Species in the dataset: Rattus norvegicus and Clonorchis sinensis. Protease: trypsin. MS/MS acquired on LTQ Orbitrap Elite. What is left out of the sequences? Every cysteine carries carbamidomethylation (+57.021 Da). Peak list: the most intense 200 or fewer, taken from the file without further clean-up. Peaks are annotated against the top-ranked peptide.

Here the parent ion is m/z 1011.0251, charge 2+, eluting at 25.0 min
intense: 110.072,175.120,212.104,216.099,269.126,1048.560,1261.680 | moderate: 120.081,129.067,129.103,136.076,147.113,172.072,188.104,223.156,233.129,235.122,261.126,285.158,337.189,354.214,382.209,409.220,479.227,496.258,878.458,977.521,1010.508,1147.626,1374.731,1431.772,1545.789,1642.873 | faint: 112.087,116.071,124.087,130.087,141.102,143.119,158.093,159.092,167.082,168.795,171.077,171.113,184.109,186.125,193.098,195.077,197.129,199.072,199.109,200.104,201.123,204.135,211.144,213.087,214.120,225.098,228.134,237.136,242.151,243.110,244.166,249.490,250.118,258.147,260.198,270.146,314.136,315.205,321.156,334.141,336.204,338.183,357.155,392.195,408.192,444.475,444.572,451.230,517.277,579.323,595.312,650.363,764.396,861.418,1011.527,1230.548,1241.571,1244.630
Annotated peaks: {"175.120": "y(1)+", "338.183": "y(2)+", "409.220": "y(3)+", "579.323": "y(5)+", "650.363": "y(6)+", "764.396": "y(7)+", "878.458": "y(8)+", "977.521": "y(9)+", "1048.560": "y(10)+", "1147.626": "y(11)+", "1261.680": "y(12)+", "1431.772": "y(14)+", "1642.873": "y(16)+", "216.099": "b(2)+", "158.093": "y(1)-NH3+", "321.156": "y(2)-NH3+", "392.195": "y(3)-NH3+", "861.418": "y(8)-NH3+", "1244.630": "y(12)-NH3+", "199.072": "b(2)-NH3+", "188.104": "a(2)+", "129.067": "internal AG", "143.119": "internal GI-CO", "171.113": "internal GI", "172.072": "internal NG", "184.109": "internal PN-CO", "186.125": "internal NV-CO", "212.104": "internal PN", "214.120": "internal NV", "228.134": "internal IN", "233.129": "internal YP-CO", "242.151": "internal AGI", "243.110": "internal NAG", "261.126": "internal YP", "269.126": "internal PNG", "285.158": "internal NGI", "357.155": "internal NNAG", "382.209": "internal PNGI", "112.087": "imm R-NH3", "136.076": "imm Y"}
Top hit: TNYPNGINVAVNNAGIAYR 99%
Mods: none
Elemental formula: C88H137N27O28
Calculated monoisotopic mass: 2020.0126 Da
Matched intensity: 60%
Cleavages seen: 14 of 18
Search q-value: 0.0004
Precursor neutral mass: 2020.036 Da
Order taken from the database: T1-N2, P4-N5, G6-I7, G15-I16